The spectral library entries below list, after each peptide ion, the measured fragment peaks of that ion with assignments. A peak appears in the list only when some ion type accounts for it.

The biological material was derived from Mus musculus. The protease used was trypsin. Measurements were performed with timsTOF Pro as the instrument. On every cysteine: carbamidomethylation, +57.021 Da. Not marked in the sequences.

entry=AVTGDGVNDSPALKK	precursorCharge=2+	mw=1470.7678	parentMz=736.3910
idx	m/e	Abundance	Annotation
1	274.104	13	internal TGD
2	444.208	18	b5+
3	501.232	19	b6+
4	556.384	37	y5+
5	600.299	26	b7+
6	642.332	23	y13-H2O++
7	643.414	65	y6+
8	758.442	35	y7+
9	829.367	10	b9+
10	855.467	13	y8-NH3+
11	872.483	124	y8+
12	916.399	19	b10+
13	971.549	26	y9+
14	1028.571	49	y10+
15	1143.603	55	y11+
16	1182.627	15	y12-H2O+
17	1200.627	133	y12+
18	1301.677	385	y13+
19	1400.736	60	y14+
20	1471.774	1000	prec+
$$$$
Certainty: 0.99